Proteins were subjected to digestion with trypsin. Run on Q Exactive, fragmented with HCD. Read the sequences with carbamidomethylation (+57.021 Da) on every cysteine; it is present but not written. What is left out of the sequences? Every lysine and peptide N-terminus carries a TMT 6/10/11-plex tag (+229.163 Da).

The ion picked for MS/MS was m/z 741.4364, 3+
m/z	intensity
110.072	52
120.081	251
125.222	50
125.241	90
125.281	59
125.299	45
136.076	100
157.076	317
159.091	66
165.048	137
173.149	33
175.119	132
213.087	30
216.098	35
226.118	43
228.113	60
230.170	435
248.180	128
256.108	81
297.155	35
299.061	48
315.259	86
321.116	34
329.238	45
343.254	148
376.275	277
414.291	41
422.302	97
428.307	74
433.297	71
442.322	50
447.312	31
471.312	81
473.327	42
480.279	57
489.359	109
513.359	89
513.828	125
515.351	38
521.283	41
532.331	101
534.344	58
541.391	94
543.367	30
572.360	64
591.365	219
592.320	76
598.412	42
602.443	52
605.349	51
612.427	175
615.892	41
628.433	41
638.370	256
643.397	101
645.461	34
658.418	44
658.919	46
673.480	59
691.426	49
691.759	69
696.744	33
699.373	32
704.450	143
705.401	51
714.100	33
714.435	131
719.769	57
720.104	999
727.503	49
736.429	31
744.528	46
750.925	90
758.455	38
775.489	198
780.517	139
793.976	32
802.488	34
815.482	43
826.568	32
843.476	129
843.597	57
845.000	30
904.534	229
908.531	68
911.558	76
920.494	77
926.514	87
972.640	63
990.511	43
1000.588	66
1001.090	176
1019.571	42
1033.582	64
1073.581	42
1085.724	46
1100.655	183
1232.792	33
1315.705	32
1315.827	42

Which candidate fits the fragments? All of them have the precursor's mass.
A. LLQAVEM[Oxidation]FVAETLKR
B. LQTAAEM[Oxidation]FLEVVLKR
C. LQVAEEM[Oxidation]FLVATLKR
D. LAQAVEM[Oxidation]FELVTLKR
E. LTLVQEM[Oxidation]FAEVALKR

Selected: B, LQTAAEM[Oxidation]FLEVVLKR. How many b and y ions does each candidate match? 3 for A, 16 for B, 5 for C, 4 for D and 3 for E.

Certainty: 0.99
Interpreted peaks: precursor-CH4SO+++ = 720.104, tag ion = 230.170, Imm-F = 120.081, b1 = 343.254, y1 = 175.119, b5 = 714.435, b6 = 843.476, b4 = 643.397, y5++ = 422.302, b7-CH4SO = 926.514, a1 = 315.259, b2 = 471.312, b3 = 572.360, y6 = 972.640, y5 = 843.597, y4-NH3 = 727.503, y7 = 1085.724, y4 = 744.528, a6 = 815.482, b7 = 990.511, b8-CH4SO = 1073.581, y9-CH4SO = 1315.827, y3-NH3 = 628.433, y2-NH3 = 515.351, y3 = 645.461, y8 = 1232.792, y5-NH3 = 826.568, b10-CH4SO = 1315.705, y7++ = 543.367